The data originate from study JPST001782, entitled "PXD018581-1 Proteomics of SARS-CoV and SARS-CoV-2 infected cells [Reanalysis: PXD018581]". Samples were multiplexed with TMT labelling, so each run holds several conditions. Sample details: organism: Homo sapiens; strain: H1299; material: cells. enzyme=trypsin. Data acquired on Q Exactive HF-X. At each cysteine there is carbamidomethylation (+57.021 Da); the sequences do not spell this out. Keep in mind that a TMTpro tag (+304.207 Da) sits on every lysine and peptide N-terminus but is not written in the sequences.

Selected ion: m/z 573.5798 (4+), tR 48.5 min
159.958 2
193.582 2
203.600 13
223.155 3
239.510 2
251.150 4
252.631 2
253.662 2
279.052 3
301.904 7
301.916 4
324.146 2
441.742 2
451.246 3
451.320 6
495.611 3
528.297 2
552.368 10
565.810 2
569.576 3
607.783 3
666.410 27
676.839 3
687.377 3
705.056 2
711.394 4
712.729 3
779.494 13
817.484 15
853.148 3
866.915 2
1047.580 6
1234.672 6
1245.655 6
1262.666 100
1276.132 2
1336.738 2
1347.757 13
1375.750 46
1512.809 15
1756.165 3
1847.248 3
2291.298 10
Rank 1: RQLDTETNLHLNTK
Match confidence: 0.99
Modifications: only the fixed ones
Mass error: +0.5 ppm
Bond coverage: 8 of 13
Residues whose order the peaks leave open: R1-D4, T5-E6, T7-N8
Peak labels:
internal-LH-CO: 223.16
internal-LH: 251.15
y1: 451.32
y2: 552.37
b7-H2O(2+): 565.81
y3: 666.41
y4: 779.49
b4: 817.48
b6: 1047.58
a8: 1234.67
b8: 1262.67
a9: 1347.76
b9: 1375.75
b10: 1512.81
p: 2291.30